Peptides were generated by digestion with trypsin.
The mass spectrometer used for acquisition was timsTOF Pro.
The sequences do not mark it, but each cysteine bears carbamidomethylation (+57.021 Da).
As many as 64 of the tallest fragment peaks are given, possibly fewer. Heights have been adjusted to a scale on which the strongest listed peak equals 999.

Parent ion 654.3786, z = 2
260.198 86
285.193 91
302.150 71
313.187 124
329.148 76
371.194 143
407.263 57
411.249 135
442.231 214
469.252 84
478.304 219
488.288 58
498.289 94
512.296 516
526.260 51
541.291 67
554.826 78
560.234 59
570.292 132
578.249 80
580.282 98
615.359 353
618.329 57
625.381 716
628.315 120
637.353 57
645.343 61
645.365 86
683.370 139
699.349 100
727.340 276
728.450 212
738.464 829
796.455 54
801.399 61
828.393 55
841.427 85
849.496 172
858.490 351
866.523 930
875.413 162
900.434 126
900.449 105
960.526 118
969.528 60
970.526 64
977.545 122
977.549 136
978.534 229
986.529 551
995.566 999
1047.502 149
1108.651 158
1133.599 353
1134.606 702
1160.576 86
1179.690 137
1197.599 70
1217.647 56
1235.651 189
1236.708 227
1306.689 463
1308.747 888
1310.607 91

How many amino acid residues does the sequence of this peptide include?
A total of 12 residues.

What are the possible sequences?
AGAIEQLLTHVR
Match confidence: secure

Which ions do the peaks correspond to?
y8 995.566
y7 866.523
y6 738.464
y5 625.381
y4 512.296
y8-NH3 978.534
y11 1236.708
b5 442.231
y7-NH3 849.496
y9 1108.651
internal IEQ 371.194
b7 683.370
y10 1179.690
y8-H2O 977.549
y3 411.249
b6 570.292
b4 313.187
y8 2+ 498.289
a4 285.193
precursor-H2O 2+ 645.365
y9 2+ 554.826
b8 796.455
Apparently also in the isolation window: ATFEELHAFIK, charge 2, m/z 653.35; its peaks: y2 260.198, y3 407.263, y4 478.304, b5 578.249, y5 615.359, y6 728.450, b7 828.393, y8 986.529, y9 1133.599